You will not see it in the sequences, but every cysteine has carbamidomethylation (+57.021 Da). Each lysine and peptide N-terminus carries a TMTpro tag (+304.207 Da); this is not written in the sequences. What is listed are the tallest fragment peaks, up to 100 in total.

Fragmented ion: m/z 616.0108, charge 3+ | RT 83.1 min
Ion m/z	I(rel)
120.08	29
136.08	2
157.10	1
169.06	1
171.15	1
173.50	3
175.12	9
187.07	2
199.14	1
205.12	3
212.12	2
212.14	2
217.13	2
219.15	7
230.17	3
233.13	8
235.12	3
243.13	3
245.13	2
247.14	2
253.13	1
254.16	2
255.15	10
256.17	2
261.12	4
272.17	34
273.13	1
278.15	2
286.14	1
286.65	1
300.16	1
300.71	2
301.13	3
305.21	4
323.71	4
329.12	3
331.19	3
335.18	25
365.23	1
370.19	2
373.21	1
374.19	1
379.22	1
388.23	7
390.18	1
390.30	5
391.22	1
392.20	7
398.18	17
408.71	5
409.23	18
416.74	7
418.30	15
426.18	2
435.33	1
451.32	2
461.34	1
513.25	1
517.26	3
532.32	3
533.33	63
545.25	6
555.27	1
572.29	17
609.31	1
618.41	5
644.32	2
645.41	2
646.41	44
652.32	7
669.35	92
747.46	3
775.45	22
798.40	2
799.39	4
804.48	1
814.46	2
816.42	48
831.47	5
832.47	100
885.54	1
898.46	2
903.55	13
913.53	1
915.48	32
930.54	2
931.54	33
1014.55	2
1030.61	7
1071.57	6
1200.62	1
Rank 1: LDLEGVVFPYHPR
Probability: 99%
Next best: nothing close
PTMs: only the fixed ones
Calculated monoisotopic mass: 1845.0110 Da
Explained intensity: 91%
Backbone bonds with an ion: 12 of 12
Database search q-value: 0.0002
From protein: Hyaluronan and proteoglycan link protein 4 (Hapln4, A0ABK0LGA2)
Peak labels:
832.47 b5
669.35 y5
533.33 b2
816.42 y6
646.41 b3
272.17 y2
931.54 b6
915.48 y7
120.08 imm F
335.18 y5^2
775.45 b4
409.23 y3
398.18 int. PYH
572.29 y4
418.30 b1
903.55 a6
255.15 y2-17
175.12 y1
233.13 int. PY-28
392.20 y3-17
219.15 int. VF-28
652.32 y5-17
1030.61 b7
1071.57 y9
545.25 int. FPYH
408.71 y6^2
618.41 a3
390.30 a1
305.21 intact tag
799.39 y6-17
261.12 int. PY
301.13 int. YH
205.12 y3^2
747.46 a4
235.12 int. HP
243.13 int. LE
217.13 int. FP-28
245.13 int. FP
187.07 int. EG
814.46 b5-18
247.14 int. VF
1014.55 y8
254.16 y2-18
898.46 y7-17
136.08 imm Y
256.17 int. GVV
199.14 int. VV
286.65 y4^2
169.06 int. EG-18
171.15 int. VV-28
157.10 int. GV
555.27 y4-17
300.16 int. LEG
804.48 a5
286.14 int. EGV
913.53 b6-18
1200.62 y10
273.13 int. YH-28
391.22 y3-18

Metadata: Sample from Rattus norvegicus. The sample: material: whole brain. For digestion, trypsin was used. The peptide ions were fragmented by HCD; the mass spectrometer was Orbitrap Fusion.